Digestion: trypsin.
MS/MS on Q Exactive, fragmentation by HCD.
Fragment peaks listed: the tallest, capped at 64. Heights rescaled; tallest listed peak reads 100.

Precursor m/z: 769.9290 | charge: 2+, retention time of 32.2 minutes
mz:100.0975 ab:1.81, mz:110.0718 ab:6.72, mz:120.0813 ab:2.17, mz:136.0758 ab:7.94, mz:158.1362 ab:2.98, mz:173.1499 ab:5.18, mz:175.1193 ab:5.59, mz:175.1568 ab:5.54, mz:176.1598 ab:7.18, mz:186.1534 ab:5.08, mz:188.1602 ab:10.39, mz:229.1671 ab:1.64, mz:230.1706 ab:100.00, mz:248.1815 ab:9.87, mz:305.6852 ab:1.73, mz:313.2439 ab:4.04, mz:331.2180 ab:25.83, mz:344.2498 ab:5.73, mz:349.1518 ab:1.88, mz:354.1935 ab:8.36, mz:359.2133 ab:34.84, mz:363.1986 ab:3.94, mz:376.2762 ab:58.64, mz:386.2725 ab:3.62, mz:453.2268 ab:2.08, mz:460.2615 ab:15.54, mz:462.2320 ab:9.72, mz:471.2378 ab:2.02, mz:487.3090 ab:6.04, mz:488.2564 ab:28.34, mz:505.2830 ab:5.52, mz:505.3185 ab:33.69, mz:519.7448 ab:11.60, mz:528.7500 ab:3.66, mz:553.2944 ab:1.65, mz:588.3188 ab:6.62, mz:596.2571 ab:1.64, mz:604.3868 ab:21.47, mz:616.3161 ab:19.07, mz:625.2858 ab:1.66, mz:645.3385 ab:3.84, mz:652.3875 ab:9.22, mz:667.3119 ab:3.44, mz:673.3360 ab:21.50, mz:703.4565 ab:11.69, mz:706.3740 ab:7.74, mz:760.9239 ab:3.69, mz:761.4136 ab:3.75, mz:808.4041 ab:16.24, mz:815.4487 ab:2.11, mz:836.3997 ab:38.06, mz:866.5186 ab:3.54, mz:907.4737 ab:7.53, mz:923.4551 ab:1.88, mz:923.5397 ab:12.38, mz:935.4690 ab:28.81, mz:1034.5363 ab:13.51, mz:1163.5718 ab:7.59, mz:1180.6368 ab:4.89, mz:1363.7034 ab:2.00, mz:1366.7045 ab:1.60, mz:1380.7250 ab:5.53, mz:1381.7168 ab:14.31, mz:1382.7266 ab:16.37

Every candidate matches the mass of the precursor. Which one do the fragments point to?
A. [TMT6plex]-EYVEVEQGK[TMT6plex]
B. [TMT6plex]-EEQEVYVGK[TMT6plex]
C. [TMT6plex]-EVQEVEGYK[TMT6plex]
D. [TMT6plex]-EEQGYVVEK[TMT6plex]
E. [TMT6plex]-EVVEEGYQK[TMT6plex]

Which one? D, [TMT6plex]-EEQGYVVEK[TMT6plex]. b and y ions matched: 4 for A, 7 for B, 5 for C, 15 for D and 5 for E.

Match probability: 99%
Annotation: immonium Y 136.0758, intact tag 230.1706, a(1) 331.2180, int(QGY) 349.1518, b(1) 359.2133, y(1) 376.2762, a(2) 460.2615, y(2)-H2O 487.3090, b(2) 488.2564, y(2) 505.3185, a(3) 588.3188, y(3) 604.3868, b(3) 616.3161, a(4) 645.3385, b(4) 673.3360, y(4) 703.4565, precursor-H2O^2+ 760.9239, precursor-NH3^2+ 761.4136, a(5) 808.4041, b(5) 836.3997, y(5) 866.5186, a(6) 907.4737, y(6) 923.5397, b(6) 935.4690, b(7) 1034.5363, b(8) 1163.5718, y(8) 1180.6368